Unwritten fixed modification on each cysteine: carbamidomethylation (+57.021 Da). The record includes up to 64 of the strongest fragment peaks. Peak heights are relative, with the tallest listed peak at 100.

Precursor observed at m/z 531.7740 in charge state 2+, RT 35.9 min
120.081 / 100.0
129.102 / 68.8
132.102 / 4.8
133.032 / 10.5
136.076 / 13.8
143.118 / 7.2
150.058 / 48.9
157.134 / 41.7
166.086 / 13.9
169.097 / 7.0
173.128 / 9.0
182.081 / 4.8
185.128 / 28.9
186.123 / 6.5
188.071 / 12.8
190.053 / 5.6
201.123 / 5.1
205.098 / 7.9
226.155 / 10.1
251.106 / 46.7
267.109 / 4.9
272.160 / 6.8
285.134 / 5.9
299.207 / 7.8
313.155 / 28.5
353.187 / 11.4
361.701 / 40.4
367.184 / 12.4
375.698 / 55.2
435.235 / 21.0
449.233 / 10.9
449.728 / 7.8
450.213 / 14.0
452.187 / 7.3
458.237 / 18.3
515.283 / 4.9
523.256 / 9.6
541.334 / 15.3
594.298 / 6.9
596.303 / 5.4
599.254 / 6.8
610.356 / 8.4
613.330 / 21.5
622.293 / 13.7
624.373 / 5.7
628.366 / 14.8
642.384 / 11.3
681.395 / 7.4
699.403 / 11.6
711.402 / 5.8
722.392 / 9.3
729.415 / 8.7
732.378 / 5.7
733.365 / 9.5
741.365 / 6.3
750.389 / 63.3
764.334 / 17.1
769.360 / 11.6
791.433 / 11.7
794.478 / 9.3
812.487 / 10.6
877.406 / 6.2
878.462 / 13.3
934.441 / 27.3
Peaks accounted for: 166.086 -> y1; 313.155 -> y2; 450.213 -> y3; 764.334 -> y6; 934.441 -> y8; 186.123 -> b2; 299.207 -> b3; 613.330 -> b6; 750.389 -> b7; 375.698 -> b7^2; 449.233 -> b8^2; 169.097 -> b2-NH3; 596.303 -> b6-NH3; 732.378 -> b7-H2O; 733.365 -> b7-NH3; 367.184 -> b7-NH3^2; 722.392 -> a7; 523.256 -> precursor-NH3^2; 452.187 -> int. GQEH; 120.081 -> immonium F
Peptide candidates:
* KGIGQEHFF, near certain, 99%
Theoretical neutral mass: 1061.5294 Da
From protein: A-kinase anchor protein 8 (AKAP8, O43823)
Protein positions: 465-473

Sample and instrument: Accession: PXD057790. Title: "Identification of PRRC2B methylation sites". Organism: Homo sapiens. Sample details: strain: HEK 293T; extract: chymotrypsin digest. Proteins were digested with chymotrypsin. Instrument = Q Exactive; fragmentation = HCD.